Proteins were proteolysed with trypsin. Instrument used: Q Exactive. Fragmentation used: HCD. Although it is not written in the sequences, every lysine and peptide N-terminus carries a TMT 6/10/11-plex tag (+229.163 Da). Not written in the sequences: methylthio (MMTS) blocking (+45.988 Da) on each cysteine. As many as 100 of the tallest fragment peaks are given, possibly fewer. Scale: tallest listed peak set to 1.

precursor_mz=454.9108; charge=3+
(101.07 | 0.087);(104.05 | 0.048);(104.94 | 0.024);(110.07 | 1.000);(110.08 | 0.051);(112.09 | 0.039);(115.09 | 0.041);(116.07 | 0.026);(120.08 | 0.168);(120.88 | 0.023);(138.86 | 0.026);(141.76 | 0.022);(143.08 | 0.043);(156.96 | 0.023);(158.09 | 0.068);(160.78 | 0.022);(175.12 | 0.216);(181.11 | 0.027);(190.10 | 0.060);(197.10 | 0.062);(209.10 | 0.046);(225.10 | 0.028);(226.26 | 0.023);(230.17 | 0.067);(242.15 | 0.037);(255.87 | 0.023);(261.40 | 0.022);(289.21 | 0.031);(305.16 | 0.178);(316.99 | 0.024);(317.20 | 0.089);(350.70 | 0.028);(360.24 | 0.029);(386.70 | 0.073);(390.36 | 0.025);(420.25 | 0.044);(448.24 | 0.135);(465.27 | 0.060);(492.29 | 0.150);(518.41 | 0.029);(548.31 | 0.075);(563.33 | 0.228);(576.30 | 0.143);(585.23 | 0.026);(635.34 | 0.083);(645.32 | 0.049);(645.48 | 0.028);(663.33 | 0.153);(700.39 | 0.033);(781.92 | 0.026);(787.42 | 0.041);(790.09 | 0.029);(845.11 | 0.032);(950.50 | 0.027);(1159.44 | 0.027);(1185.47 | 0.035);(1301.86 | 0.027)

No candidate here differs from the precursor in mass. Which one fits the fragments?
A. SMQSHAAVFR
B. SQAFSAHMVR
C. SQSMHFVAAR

A: SMQSHAAVFR.

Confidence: confident, 99%
Annotation:
m/z 175.12: y1
m/z 492.29: y4
m/z 563.33: y5
m/z 700.39: y6
m/z 350.70: y6²⁺
m/z 787.42: y7
m/z 317.20: b1
m/z 448.24: b2
m/z 576.30: b3
m/z 663.33: b4
m/z 158.09: y1-NH3
m/z 305.16: y2-NH3
m/z 645.32: b4-H2O
m/z 289.21: a1
m/z 420.25: a2
m/z 548.31: a3
m/z 635.34: a4
m/z 115.09: int(AA-CO)
m/z 143.08: int(AA)
m/z 181.11: int(HA-CO)
m/z 197.10: int(SH-CO)
m/z 209.10: int(HA)
m/z 225.10: int(SH)
m/z 242.15: int(AAV)
m/z 101.07: immonium Q
m/z 104.05: immonium M
m/z 110.07: immonium H
m/z 112.09: immonium R-NH3
m/z 120.08: immonium F
m/z 230.17: tag ion